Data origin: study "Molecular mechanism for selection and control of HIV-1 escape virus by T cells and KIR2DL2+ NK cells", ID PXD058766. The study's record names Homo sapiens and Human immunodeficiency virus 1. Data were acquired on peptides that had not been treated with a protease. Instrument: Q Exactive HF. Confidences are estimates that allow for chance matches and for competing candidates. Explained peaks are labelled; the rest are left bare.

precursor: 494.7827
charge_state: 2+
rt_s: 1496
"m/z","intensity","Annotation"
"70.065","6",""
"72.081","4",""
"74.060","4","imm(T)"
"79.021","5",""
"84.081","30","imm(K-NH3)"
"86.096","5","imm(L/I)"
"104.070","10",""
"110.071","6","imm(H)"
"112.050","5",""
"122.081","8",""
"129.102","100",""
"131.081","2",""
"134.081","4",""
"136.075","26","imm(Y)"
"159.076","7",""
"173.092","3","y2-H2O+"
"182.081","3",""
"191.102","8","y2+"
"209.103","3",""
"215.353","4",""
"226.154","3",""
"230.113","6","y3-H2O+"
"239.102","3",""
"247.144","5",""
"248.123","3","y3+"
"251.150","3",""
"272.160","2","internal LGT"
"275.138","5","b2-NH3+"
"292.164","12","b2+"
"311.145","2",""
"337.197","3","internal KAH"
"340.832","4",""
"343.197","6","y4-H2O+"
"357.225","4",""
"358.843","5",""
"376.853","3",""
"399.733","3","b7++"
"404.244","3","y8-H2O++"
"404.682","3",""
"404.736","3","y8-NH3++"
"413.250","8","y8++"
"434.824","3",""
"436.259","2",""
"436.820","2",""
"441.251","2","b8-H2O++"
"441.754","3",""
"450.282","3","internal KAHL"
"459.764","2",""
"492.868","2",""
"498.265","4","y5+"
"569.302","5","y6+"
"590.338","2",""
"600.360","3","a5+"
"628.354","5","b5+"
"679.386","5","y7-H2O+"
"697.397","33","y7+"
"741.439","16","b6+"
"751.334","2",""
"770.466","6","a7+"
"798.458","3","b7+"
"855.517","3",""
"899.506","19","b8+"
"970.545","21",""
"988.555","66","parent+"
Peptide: YKKAHLGTA
Probability: 99%
Alternatives: none
Chemical formula: C45H73N13O12
Monoisotopic mass: 987.5502 Da
Precursor mass error: +0.7 ppm
Intensity explained: 56%
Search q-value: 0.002
Precursor neutral mass: 987.551 Da